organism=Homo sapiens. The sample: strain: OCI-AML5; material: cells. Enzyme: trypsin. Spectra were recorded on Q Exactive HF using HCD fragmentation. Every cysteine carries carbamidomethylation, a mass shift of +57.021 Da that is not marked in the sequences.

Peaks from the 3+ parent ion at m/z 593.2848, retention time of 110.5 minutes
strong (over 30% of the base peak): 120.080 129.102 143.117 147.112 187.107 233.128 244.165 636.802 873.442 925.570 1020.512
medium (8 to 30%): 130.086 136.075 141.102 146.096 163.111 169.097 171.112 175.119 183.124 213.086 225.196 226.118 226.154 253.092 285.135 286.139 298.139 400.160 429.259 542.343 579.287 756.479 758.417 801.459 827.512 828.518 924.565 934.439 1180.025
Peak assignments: y1 = 147.112, y2 = 244.165, b1 = 183.124, b3 = 429.259, b4 = 542.343, b6 = 758.417, b7 = 873.442, b8 = 1020.512, b9^2 = 579.287, b10^2 = 636.802, y1-H2O = 129.102, y1-NH3 = 130.086, y2-H2O = 226.154, HD internal = 253.092, FH internal = 285.135, DFH internal = 400.160, immonium F = 120.080
Possible identities: {"(+26.02)-RVFITDDFHDMMPK": 0.80}